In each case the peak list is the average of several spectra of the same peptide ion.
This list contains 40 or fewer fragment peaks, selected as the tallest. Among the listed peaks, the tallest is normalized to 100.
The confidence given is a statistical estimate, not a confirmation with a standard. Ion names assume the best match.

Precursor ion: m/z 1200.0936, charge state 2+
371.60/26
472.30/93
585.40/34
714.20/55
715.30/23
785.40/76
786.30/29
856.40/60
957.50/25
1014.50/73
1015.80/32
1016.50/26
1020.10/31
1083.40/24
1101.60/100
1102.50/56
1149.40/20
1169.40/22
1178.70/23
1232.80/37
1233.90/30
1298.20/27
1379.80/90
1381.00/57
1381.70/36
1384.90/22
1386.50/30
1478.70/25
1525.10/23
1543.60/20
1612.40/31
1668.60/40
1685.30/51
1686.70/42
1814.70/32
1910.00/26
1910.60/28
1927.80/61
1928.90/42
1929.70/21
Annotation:
mz,ion
472.30,y4
585.40,y5 +I
714.20,y6 +E
785.40,y7 +A
856.40,y8 +A
957.50,y9 +T
1014.50,y10 +G
1101.60,y11 +S
1232.80,y12 +M
1379.80,y13 +F
1478.70,y14 +V
1543.60,b14
1814.70,b17 +AAE
1927.80,b18 +I
1149.40,b10-H2O
1910.00,b18-H2O
715.30,y6 iso1
786.30,y7 iso1
1102.50,y11 iso1
1233.90,y12 iso1
1381.00,y13 iso1
1928.90,b18 iso1
Proposed peptides:
1. ESLYLADEVFMSGTAAEITPVR (prob. 99%)
Formula: C106H167N25O36S; Explained intensity: 67%; Bond coverage: 11 of 21; Organism: Escherichia coli; Residues whose order the peaks leave open: E1-E8, T19-R22

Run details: Biological source: Escherichia coli. Fragmentation mode: CID. Expect fragment mass errors of up to 0.5 m/z.